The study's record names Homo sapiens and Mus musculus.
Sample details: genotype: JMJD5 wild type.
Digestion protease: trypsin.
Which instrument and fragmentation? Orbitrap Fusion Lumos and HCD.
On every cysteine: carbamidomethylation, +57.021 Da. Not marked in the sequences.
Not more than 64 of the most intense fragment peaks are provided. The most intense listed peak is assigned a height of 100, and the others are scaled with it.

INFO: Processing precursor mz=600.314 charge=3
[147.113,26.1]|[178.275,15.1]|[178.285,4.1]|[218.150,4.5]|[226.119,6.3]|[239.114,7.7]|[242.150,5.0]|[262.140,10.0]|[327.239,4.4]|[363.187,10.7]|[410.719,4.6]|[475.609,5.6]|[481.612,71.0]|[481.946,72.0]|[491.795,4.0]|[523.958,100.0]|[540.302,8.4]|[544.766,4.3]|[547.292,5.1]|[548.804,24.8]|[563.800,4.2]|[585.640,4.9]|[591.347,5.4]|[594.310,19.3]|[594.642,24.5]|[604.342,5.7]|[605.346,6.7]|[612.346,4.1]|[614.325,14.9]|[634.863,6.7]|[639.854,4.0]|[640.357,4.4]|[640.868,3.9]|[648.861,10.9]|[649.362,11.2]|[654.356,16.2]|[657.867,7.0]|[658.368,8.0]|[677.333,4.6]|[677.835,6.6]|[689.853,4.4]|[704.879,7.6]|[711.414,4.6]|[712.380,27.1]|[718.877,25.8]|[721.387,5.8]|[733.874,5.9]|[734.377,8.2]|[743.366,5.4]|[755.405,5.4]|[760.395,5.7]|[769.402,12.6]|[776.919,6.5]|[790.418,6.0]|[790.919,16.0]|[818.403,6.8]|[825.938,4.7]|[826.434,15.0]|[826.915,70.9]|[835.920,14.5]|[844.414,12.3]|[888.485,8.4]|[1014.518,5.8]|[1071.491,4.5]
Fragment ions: {"y1": 147.113, "y2": 262.140, "y3": 363.187, "y9++": 544.766, "y13+++": 523.958, "b5": 612.346, "b6": 711.414, "b9++": 540.302, "b11++": 654.356, "b12++": 718.877, "b13++": 769.402, "b14++": 826.915, "y9-NH3": 1071.491, "y13-NH3++": 776.919, "b13-H2O++": 760.395, "b14-NH3++": 818.403, "prec-NH3+++": 594.642}
Likeliest peptide: NDIRLVPRDVEETDK, secure
Modified residues: none
Calculated monoisotopic mass: 1797.9221 Da
Explained intensity: 40%
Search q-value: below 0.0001
Neutral mass: 1797.920 Da
Order not shown by the fragments: N1-D2, I3-L5, P7-D9, V10-E11